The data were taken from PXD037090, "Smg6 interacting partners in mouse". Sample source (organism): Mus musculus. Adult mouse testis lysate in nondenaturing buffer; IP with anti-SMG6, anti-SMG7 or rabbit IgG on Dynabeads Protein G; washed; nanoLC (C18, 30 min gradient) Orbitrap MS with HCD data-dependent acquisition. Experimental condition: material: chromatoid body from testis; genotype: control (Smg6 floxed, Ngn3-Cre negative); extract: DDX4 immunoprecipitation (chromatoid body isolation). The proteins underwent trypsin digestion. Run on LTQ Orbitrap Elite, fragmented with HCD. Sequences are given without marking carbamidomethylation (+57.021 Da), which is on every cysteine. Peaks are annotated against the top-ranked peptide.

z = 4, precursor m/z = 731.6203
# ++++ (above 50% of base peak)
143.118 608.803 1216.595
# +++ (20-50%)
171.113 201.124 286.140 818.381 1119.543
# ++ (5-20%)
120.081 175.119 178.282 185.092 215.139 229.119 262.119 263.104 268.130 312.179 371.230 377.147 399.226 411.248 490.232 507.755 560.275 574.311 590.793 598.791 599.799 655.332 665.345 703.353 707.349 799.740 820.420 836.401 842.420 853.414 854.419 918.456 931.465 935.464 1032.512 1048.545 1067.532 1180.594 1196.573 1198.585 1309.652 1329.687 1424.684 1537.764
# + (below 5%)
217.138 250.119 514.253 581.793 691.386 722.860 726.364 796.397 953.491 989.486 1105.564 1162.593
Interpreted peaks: y1+ (175.119), y2+ (312.179), y3+ (411.248), y4+ (574.311), y5+ (703.353), y6+ (818.381), y7+ (931.465), y8+ (1032.512), y9+ (1119.543), y9++ (560.275), y10+ (1216.595), y10++ (608.803), y11+ (1329.687), y11++ (665.345), y12++ (722.860), y13++ (796.397), y14++ (853.414), y21+++ (842.420), y23+++ (918.456), b2+ (171.113), b3+ (286.140), b4+ (399.226), b10+ (1105.564), y8-H2O++ (507.755), y10-H2O++ (599.799), b3-H2O+ (268.130), a2+ (143.118), a4+ (371.230), internal PS (185.092), internal LD-CO (201.124), internal TI (215.139), internal LD (229.119), internal NF (262.119), internal FD (263.104), internal NFD (377.147), internal INFD (490.232), internal PSTID (514.253), immonium F (120.081)
Leading candidate: GLDIENVQHVINFDLPSTIDEYVHR (confidence 99%)
PTMs: none; Chemical formula: C130H199N35O42; Error: +0.3 ppm; Bonds covered: 18 of 24; Precursor neutral mass: 2922.452 Da; Order taken from the database: G1-L2, E5-V10